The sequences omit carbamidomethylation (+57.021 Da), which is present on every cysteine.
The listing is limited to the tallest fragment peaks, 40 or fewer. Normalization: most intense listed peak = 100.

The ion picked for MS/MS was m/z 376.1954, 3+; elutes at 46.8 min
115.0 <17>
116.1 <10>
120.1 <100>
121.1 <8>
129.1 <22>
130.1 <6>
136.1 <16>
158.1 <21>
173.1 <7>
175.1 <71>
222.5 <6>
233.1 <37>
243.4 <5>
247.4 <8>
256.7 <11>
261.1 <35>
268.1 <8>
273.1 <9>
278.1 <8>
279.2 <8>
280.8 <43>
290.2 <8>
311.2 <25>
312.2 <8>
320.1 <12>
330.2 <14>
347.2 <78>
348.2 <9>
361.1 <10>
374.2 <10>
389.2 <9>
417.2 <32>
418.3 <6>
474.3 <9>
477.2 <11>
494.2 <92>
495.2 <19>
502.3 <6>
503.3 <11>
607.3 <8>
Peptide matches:
1. MKPYIFGDR	secure
Modifications: none; Chemical formula: C52H79N13O13S; Precursor error: +0.2 ppm; Intensity explained: 58%; Cleavages seen: 5 of 8; Order taken from the database: M1-Y4
Assigned peaks:
y(1) 175.1
y(2) 290.2
y(3) 347.2
y(4) 494.2
y(5) 607.3
b(4)(2+) 261.1
y(1)-NH3 158.1
y(2)-NH3 273.1
y(3)-NH3 330.2
b(4)-H2O 502.3
b(8)(2+) or y(4)-NH3 477.2
imm. F 120.1
imm. Y 136.1
y(4) 13C 495.2

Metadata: Species listed for the study: Rhizobium sp. Leaf68 and Sphingomonas sp. Leaf257. The digesting enzyme was trypsin. The peptide ions were fragmented by HCD; the mass spectrometer was Orbitrap Fusion. MS2 resolution: low (0.5 m/z tolerance).